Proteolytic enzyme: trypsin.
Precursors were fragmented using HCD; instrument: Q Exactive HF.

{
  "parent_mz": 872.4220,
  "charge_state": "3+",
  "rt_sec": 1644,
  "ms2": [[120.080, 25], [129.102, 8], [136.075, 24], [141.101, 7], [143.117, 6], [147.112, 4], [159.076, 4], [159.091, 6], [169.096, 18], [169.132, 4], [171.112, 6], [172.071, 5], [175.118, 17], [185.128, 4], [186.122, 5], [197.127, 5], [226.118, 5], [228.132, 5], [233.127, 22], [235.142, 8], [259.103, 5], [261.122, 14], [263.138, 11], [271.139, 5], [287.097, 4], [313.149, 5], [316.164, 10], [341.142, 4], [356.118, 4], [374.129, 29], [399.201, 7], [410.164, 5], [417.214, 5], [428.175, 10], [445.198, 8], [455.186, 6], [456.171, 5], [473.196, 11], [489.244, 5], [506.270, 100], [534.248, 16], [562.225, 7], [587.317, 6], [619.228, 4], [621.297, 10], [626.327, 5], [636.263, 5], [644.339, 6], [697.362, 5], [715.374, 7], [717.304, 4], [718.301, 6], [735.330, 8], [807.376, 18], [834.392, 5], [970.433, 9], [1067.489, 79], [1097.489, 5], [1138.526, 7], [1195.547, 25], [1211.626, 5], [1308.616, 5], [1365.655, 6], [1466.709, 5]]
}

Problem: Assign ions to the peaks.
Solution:
Imm-F: 120.08
Imm-Y: 136.08
int. PA-CO: 141.10
int. GL-CO: 143.12
int. TG: 159.08
Imm-W: 159.09
int. PA: 169.10
int. VP-CO: 169.13
int. GL: 171.11
int. NG: 172.07
y1+: 175.12
int. VP: 197.13
int. GAP: 226.12
int. GLG: 228.13
int. PY-CO: 233.13
int. VY-CO: 235.14
int. SNG: 259.10
int. PY: 261.12
int. VY: 263.14
int. NGV: 271.14
int. PAF: 316.16
b4-H2O+: 356.12
b4+: 374.13
int. PAFT: 417.21
a5+: 445.20
b5-H2O+: 455.19
b5-NH3+: 456.17
b5+: 473.20
y4-NH3+: 489.24
y4+: 506.27
y8++: 534.25
int. PYWD: 562.23
int. PAFTGL: 587.32
b6-NH3+: 619.23
y5+: 621.30
b6+: 636.26
b7-NH3+: 718.30
b7+: 735.33
y6+: 807.38
b8+: 834.39
y7+: 970.43
y8+: 1067.49
y9+: 1138.53
y10+: 1195.55
y12+: 1365.66
y13+: 1466.71

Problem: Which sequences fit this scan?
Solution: DSNGVYVVPAFTGLGAPYWDPYAR, confident

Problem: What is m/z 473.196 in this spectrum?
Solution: Ion: b5+. m/z: 473.196. Corresponds to the first 5 residues (DSNGV), charge 1+.

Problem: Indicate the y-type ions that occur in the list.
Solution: y1, y4, y5, y6, y7, y8, y9, y10, y12 and y13.

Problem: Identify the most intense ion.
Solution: m/z 506.270 is identified as y4+, representing the last 4 residues (PYAR), charge 1+.